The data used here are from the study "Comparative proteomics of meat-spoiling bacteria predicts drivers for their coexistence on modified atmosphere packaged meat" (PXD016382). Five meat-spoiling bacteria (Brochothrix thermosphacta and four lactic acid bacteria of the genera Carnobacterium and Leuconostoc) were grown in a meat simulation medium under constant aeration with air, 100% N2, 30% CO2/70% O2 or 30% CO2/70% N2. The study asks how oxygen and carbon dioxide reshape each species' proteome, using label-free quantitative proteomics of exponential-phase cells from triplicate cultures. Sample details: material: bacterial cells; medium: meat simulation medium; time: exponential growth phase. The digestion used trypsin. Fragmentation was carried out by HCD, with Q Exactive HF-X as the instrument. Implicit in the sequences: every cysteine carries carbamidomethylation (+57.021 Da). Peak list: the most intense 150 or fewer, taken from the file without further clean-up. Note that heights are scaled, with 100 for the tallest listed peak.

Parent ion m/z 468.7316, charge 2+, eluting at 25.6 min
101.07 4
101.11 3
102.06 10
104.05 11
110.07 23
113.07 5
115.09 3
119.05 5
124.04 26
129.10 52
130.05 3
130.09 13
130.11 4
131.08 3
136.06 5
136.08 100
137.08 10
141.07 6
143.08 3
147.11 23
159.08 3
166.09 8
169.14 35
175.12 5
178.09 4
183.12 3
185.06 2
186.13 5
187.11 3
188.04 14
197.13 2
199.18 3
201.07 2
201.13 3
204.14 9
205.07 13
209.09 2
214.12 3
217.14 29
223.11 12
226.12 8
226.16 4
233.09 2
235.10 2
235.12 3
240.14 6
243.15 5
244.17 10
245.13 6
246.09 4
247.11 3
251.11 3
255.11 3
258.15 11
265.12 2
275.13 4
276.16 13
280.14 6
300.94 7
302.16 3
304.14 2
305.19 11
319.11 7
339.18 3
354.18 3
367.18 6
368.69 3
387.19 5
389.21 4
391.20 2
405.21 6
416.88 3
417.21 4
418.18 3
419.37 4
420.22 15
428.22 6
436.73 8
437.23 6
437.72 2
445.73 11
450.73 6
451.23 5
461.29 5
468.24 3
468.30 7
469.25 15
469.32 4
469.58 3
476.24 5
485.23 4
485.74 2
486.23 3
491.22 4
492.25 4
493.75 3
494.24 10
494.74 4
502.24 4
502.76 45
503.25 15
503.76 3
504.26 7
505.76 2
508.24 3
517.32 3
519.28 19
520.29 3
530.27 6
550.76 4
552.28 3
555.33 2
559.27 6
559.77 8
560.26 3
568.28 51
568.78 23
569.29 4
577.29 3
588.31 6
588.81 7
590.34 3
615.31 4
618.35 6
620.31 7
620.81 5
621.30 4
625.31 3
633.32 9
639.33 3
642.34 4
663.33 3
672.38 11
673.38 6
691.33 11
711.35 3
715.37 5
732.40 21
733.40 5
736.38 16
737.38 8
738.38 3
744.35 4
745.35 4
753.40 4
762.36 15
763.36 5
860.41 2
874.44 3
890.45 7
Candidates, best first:
1) GM(ox)NVVDTGK: 99%
Precursor mass error: +11.1 ppm
Matched intensity: 26%
Observed mass: 935.449 Da
Identified fragments: 101.11 imm K, 104.05 imm M, 129.10 y1-18, 130.09 y1-17, 130.11 y1-18 iso1, 141.07 b2-64, 147.11 y1, 186.13 y2-18, 187.11 y2-17, 204.14 y2, 205.07 b2, 255.11 b3-64, 305.19 y3, 319.11 b3, 354.18 b4-64, 418.18 b4, 420.22 y4, 436.73 precursor-64^2, 519.28 y5, 520.29 y5 iso1, 568.28 b6-64, 569.29 b6-64 iso1, 618.35 y6, 715.37 y7-17, 732.40 y7, 733.40 y7 iso1